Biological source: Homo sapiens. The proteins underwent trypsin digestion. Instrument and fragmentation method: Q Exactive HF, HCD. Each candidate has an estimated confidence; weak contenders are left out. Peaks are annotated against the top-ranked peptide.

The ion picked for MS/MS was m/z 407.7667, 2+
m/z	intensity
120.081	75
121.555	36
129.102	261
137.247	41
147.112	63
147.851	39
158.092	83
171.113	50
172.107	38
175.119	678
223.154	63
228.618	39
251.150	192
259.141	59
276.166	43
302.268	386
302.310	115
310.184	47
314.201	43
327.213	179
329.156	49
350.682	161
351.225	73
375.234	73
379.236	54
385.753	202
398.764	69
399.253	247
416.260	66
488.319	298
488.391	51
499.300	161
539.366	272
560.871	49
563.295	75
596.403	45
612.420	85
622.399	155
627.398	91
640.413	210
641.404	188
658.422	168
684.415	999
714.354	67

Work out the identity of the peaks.
y1 175.119, y2 276.166, y3 375.234, y4 488.319, y6 2+ 351.225, b2 171.113, b3 327.213, b5 539.366, b6 640.413, y1-NH3 158.092, y2-NH3 259.141, y5-NH3 627.398, y5-NH3 2+ 314.201, y6-NH3 684.415, b3-NH3 310.184, b6-H2O 622.399, a6 612.420, p-H2O 2+ 398.764, p-NH3 2+ 399.253

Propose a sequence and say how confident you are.
IGRLVTR [very high, 99%]

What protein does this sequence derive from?
Glyceraldehyde-3-phosphate dehydrogenase (GAPDH, P04406), residues 14 to 20 (other genes whose proteins hold it: 2).

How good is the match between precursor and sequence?
Calculated m/z: 407.7665; error: +0.5 ppm.